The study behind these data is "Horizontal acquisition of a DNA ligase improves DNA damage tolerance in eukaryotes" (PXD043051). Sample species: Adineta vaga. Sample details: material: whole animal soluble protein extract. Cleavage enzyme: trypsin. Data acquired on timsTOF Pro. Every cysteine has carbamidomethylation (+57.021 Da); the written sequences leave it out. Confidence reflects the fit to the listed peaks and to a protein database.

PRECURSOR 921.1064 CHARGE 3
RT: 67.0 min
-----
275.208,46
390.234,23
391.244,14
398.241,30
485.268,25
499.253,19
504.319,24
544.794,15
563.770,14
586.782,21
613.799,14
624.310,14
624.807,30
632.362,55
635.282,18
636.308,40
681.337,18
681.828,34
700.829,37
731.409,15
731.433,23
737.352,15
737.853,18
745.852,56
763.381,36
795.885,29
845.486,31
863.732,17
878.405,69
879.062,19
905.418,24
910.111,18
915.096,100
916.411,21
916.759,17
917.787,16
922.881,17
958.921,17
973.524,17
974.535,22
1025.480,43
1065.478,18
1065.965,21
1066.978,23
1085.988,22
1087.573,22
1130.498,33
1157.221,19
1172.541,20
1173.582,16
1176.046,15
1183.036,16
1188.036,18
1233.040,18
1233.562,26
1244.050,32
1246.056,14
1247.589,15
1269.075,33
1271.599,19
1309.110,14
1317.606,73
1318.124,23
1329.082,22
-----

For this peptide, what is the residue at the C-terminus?
Lysine, symbol K.

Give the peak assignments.
915.096: precursor-18^3 | 878.405: b8 | 745.852: y12^2 | 632.362: y5 | 275.208: y2 | 1025.480: b9 | 636.308: b11^2 | 700.829: b12^2 | 763.381: b7 | 1244.050: b21^2 | 845.486: y7 | 398.241: b4 | 390.234: y3 | 731.433: y6 | 1087.573: y9 | 586.782: b10^2 | 1172.541: b10 | 1271.599: b11 | 635.282: internal PATAM[+15.9949]F | 1233.040: y20^2 | 681.337: y11^2 | 1065.478: b18^2 | 973.524: y8 | 958.921: b16^2 | 1247.589: y10 | 624.310: y10^2

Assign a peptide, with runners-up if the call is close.
* KPATAM[+15.9949]FDFFVENCNQNVEIDKK (confident)

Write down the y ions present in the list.
y2, y3, y5, y6, y7, y8, y9, y10, y11, y12 and y20.